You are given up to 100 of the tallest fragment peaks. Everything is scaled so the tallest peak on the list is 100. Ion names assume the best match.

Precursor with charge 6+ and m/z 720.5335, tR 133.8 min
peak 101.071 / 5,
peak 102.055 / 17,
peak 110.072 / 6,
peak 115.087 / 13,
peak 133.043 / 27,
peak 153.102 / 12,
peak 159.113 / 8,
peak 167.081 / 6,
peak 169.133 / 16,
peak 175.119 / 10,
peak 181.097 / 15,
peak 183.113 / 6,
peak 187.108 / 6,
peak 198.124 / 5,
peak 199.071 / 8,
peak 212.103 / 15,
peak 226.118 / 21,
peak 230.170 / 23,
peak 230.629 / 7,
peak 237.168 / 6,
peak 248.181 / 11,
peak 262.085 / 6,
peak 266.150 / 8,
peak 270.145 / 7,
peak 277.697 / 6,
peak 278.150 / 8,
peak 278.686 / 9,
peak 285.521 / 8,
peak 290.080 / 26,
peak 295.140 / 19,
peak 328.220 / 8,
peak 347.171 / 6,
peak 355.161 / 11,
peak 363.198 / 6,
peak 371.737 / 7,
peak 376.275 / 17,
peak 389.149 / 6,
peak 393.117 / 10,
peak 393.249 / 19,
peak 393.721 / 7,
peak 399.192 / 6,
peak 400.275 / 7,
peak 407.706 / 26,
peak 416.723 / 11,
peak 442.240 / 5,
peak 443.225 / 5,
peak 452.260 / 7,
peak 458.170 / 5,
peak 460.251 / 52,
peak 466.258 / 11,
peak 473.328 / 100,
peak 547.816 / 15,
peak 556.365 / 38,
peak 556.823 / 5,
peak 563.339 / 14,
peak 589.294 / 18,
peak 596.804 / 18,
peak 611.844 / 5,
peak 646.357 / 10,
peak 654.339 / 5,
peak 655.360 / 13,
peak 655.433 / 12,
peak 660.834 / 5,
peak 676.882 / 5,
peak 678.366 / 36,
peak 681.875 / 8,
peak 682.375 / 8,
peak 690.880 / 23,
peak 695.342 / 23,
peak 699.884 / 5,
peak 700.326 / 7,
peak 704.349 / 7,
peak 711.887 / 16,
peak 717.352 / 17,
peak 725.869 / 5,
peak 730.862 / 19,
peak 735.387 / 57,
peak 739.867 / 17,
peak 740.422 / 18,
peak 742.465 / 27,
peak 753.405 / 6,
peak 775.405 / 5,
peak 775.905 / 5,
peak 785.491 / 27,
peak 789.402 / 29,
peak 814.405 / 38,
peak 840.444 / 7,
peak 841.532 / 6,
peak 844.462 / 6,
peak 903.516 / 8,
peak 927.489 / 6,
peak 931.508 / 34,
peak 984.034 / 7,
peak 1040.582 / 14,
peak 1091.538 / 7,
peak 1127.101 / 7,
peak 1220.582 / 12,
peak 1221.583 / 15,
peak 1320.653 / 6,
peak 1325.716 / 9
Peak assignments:
175.119,y1
363.198,y3
460.251,y4
230.629,y4++
589.294,y5
717.352,y6
814.405,y7
407.706,y7++
927.489,y8
984.034,y15++
442.240,b3++
596.804,b6++
1320.653,b7
660.834,b7++
704.349,b8++
739.867,b9++
789.402,b10++
443.225,y4-NH3
700.326,y6-NH3
399.192,y7-NH3++
785.491,b3-H3PO4
393.249,b3-H3PO4++
547.816,b6-H3PO4++
611.844,b7-H3PO4++
655.360,b8-H3PO4++
695.342,b8-H2O++
690.880,b9-H3PO4++
730.862,b9-H2O++
355.161,int(PQE)
393.117,int(PNT(ph))
655.433,int(TPVK(tmt))
101.071,Q immonium
102.055,E immonium
230.170,intact tag
Peptide candidates:
1. (tmt)-EK(tmt)S(ph)PPDQSAVPNT(ph)PPSTPVK(tmt)LEEDLPQEPTSR (50%)
2. (tmt)-EK(tmt)S(ph)PPDQSAVPNTPPST(ph)PVK(tmt)LEEDLPQEPTSR (30%)
3. (tmt)-EK(tmt)S(ph)PPDQSAVPNTPPS(ph)TPVK(tmt)LEEDLPQEPTSR (10%)
The peaks do not settle the modification site.
Protein's organism: Mus musculus | Observed mass: 4317.157 Da

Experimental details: The analysed material came from Mus musculus. Recorded for this sample: method: TMT labelled, phosphopeptide enrichment, LC-MS/MS. Proteins were cut into peptides with trypsin. Frag. method: HCD.